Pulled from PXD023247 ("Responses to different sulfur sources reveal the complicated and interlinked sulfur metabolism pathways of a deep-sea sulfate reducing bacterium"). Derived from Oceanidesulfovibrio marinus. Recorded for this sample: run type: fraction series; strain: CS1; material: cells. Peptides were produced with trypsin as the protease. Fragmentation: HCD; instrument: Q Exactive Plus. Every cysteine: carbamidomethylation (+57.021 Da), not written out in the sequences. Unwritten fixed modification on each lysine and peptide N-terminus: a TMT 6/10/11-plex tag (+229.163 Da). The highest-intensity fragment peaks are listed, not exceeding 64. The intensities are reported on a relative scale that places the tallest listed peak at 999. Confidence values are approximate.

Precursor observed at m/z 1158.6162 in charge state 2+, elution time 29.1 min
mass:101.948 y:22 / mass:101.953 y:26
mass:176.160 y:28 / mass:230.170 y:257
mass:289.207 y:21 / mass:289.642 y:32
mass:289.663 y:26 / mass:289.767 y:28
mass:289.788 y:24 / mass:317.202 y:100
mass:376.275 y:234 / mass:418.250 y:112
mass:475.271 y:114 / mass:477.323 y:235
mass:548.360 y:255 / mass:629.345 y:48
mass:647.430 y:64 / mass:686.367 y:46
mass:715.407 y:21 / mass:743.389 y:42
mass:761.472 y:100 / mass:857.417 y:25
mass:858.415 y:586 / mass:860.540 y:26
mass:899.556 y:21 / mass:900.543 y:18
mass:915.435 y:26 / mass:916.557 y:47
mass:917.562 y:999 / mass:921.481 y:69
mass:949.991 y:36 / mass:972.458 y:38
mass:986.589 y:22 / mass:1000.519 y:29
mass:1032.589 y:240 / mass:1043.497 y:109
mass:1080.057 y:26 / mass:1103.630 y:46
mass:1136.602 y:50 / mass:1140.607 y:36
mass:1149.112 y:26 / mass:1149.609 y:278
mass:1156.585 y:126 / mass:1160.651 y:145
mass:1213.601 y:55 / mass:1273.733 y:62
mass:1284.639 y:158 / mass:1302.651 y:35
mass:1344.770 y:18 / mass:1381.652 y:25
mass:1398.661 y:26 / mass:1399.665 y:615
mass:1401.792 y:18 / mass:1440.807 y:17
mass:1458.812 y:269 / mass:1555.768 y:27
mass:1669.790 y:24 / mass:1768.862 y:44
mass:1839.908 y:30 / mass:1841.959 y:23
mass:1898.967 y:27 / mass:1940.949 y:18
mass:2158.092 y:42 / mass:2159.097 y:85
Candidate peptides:
* STGPGGGDGGALGADGVNVATK - confident
Monoisotopic mass: 2315.2123 Da; Mass error: +2.4 ppm; Explained intensity: 90%; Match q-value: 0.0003; Species: Oceanidesulfovibrio marinus
Ions assigned:
* 230.170 = tag ion
* 289.207 = a1
* 317.202 = b1
* 376.275 = y1
* 418.250 = b2
* 475.271 = b3
* 477.323 = y2
* 548.360 = y3
* 629.345 = b5
* 647.430 = y4
* 686.367 = b6
* 743.389 = b7
* 761.472 = y5
* 858.415 = b8
* 860.540 = y6
* 899.556 = y7-18
* 900.543 = y7-17
* 915.435 = b9
* 917.562 = y7
* 921.481 = y19^2
* 949.991 = y20^2
* 972.458 = b10
* 1000.519 = y21^2
* 1032.589 = y8
* 1043.497 = b11
* 1103.630 = y9
* 1149.609 = parent-18^2
* 1156.585 = b12
* 1160.651 = y10
* 1213.601 = b13
* 1273.733 = y11
* 1284.639 = b14
* 1344.770 = y12
* 1381.652 = b15-18
* 1399.665 = b15
* 1401.792 = y13
* 1440.807 = y14-18
* 1458.812 = y14
* 1555.768 = b17
* 1669.790 = b18
* 1768.862 = b19
* 1839.908 = b20
* 1841.959 = y19
* 1898.967 = y20
* 1940.949 = b21